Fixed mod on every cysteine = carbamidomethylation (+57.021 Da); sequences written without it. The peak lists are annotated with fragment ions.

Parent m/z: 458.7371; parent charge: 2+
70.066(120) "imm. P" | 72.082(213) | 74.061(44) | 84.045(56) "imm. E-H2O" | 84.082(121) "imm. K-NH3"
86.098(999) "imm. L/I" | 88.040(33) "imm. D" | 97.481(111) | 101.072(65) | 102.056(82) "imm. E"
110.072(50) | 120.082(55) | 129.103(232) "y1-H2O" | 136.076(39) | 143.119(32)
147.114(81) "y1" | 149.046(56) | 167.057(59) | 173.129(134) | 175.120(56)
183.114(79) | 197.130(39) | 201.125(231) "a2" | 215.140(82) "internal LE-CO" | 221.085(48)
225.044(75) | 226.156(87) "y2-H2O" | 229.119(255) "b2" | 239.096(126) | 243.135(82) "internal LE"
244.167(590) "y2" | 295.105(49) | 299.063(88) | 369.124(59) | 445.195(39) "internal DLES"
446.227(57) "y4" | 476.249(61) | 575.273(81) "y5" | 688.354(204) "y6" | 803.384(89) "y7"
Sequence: LDLESDPK, 0.99
Modified residues: none; Molecular formula: C39H65N9O16; Mass error: +5.1 ppm; Share of listed intensity explained: 70%; Bonds covered: 6 of 7; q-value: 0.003; Termini: one end was not made by the enzyme; Order taken from the database: S5-D6

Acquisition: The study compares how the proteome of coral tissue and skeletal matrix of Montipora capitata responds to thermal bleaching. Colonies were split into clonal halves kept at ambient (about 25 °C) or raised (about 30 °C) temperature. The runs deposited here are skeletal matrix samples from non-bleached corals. Recorded for this sample: organism: Montipora capitata; material: skeletal matrix; treatment: non-bleached. The digest was prepared with trypsin. Instrument used: Q Exactive. Fragmentation used: HCD.